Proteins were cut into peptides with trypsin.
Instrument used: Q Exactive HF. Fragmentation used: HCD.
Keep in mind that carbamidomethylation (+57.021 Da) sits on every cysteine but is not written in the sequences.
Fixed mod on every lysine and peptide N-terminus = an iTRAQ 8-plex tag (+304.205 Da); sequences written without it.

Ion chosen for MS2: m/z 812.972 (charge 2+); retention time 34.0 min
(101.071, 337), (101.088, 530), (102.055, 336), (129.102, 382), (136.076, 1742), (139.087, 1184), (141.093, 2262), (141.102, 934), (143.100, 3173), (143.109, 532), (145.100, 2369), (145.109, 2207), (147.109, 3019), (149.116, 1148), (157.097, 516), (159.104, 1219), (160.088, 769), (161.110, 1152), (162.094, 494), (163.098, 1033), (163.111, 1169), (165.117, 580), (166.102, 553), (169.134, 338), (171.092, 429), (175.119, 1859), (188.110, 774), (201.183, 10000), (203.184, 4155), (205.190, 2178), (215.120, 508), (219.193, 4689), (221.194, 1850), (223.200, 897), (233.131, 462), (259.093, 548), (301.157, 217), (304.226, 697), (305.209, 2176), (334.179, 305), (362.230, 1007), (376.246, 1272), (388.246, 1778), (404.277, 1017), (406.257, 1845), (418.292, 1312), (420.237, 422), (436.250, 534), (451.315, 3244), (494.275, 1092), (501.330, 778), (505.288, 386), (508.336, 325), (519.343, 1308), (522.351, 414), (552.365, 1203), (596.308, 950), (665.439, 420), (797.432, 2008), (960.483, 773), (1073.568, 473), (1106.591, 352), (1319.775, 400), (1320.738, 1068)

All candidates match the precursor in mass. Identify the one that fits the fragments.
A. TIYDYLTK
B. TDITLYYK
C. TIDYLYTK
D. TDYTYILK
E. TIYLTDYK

The answer is A. A count of matched b and y ions gives 9 for A, 2 for B, 7 for C, 2 for D and 4 for E.

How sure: confident
Ions assigned: Imm-Y = 136.08 | whole tag = 305.21 | b1 = 406.26 | y1 = 451.32 | b2-H2O = 501.33 | b2 = 519.34 | y2 = 552.37 | y3 = 665.44 | b4 = 797.43 | b5 = 960.48 | b6 = 1073.57 | y6 = 1106.59